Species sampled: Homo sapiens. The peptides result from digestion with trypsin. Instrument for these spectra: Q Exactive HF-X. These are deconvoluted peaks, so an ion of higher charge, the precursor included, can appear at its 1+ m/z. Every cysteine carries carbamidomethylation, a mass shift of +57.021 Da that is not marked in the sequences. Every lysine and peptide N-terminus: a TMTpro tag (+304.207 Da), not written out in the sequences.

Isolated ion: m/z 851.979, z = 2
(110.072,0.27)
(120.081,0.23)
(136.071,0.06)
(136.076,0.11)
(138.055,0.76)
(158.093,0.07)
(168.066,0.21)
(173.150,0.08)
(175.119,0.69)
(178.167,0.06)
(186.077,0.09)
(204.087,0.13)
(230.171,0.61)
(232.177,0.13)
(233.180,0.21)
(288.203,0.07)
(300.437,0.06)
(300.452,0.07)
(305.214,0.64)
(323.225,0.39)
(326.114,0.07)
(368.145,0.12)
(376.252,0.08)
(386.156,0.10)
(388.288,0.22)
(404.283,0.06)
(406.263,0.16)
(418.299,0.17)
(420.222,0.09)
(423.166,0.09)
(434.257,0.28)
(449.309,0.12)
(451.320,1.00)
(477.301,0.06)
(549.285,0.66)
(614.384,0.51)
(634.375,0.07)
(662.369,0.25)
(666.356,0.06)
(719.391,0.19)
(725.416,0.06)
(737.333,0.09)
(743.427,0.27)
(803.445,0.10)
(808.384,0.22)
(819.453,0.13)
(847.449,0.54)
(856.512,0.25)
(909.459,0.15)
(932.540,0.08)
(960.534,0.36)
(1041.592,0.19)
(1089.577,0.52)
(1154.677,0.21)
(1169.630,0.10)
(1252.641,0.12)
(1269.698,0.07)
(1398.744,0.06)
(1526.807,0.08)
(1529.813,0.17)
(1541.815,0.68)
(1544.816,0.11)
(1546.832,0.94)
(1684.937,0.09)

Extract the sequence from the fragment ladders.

The precursor ion (m/z 851.979, charge 2+) has a neutral mass of 1701.943 Da.

y series, read from the C-terminus, beginning at water plus a proton (19.018):
y1 451.320: +432.302 = K(+304.21)
y2 614.384: +163.064 = Y
y3 743.427: +129.043 = E
y4 856.512: +113.085 = L/I
y6 1041.592: +185.080 = a gap consistent with A + N, or G + Q
y7 1154.677: +113.085 = L/I
y8 1269.698: +115.021 = D
From the last y ion to the whole peptide (MH+): 433.25 = E with the terminal +304.21

b ions in order from the N-terminus, measured from a proton (1.007):
b1 434.257: +433.250 = E with the terminal +304.21
b2 549.285: +115.028 = D
b3 662.369: +113.084 = L/I
b4 719.391: +57.022 = G
b5 847.449: +128.058 = Q
b6 960.534: +113.085 = L/I
b7 1089.577: +129.043 = E
b8 1252.641: +163.064 = Y
From the last b ion up to MH+ less water: 432.30 = K(+304.21)

The peptide assignment is EDLGQLEYK, for which the calculated mass is 1701.943 Da. Telling L from I takes more than these masses.

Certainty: confident, 99%
Ion assignments: [(136.076, "Y immonium"), (305.214, "whole tag"), (406.263, "a1"), (434.257, "b1"), (451.320, "y1"), (549.285, "b2"), (614.384, "y2"), (634.375, "a3"), (662.369, "b3"), (719.391, "b4"), (725.416, "y3-18"), (743.427, "y3"), (819.453, "a5"), (847.449, "b5"), (856.512, "y4"), (932.540, "a6"), (960.534, "b6"), (1041.592, "y6"), (1089.577, "b7"), (1154.677, "y7"), (1252.641, "b8"), (1269.698, "y8")]